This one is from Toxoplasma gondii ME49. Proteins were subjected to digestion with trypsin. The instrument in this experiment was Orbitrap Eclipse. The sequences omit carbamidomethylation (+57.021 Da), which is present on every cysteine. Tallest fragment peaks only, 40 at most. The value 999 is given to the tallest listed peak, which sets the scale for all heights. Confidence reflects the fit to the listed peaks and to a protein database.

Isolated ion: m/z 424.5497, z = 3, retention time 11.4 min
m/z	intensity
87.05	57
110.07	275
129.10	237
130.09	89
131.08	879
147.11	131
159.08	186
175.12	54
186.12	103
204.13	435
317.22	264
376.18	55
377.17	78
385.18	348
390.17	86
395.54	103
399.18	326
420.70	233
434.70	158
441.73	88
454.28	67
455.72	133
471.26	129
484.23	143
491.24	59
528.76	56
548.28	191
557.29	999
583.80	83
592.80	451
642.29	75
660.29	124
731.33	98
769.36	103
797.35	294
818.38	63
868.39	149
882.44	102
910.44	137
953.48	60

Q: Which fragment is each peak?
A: y_1 = 147.11, y_2 = 204.13, y_3 = 317.22, y_4 = 454.28, y_8^2+ = 471.26, y_10^2+ = 557.29, y_11^2+ = 592.80, y_11^3+ = 395.54, b_2 = 159.08, b_8 = 818.38, y_1-18 = 129.10, y_1-17 = 130.09, y_2-18 = 186.12, y_10-18^2+ = 548.28, y_11-18^2+ = 583.80, a_2 = 131.08, H immonium = 110.07

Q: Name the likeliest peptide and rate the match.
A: SAGDRETTHLGK
Reliability: 99%